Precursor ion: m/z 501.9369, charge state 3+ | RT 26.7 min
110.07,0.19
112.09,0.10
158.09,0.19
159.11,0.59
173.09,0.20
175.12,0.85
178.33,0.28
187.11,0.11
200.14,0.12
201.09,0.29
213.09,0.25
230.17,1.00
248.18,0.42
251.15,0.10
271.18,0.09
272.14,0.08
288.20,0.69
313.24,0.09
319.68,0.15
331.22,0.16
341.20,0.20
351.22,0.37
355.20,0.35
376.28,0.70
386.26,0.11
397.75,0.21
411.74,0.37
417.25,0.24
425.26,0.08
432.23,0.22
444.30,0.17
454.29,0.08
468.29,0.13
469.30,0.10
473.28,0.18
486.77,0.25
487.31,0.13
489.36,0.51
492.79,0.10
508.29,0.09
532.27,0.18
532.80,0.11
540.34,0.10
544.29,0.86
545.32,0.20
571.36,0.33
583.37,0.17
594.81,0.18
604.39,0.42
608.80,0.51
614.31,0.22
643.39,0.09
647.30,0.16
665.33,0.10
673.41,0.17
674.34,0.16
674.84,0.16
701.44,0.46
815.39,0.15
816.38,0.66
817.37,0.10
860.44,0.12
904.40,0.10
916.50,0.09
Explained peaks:
mz,ion
112.09,R-NH3 immonium
158.09,y(1)-NH3+
175.12,y(1)+
230.17,intact tag
271.18,y(2)-NH3+
288.20,y(2)+
331.22,b(1)+
417.25,y(3)+
444.30,b(2)+
486.77,b(6)++
532.27,y(4)+
544.29,b(7)++
583.37,b(3)-NH3+
608.80,b(8)++
647.30,y(5)+
904.40,y(7)+
Ranking:
1. [+229.1629]-TLREQDDELR: 0.99
Elemental formula: C59[13C]4H107N18[15N]O23
Precursor error: -0.2 ppm
Matched intensity: 35%
Backbone bonds with an ion: 8 of 9
Source protein: Plakophilin-3 (PKP3, Q9Y446)
Taxon: Homo sapiens
Observed mass: 1502.789 Da
Residues whose order the peaks leave open: E4-Q5

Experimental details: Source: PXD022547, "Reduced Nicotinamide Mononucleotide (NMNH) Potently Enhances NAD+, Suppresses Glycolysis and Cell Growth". The sample is from Homo sapiens. Recorded for this sample: material: cultured cells. Digestion was done with trypsin. MS2 spectra: HCD, acquired on Orbitrap Fusion Lumos.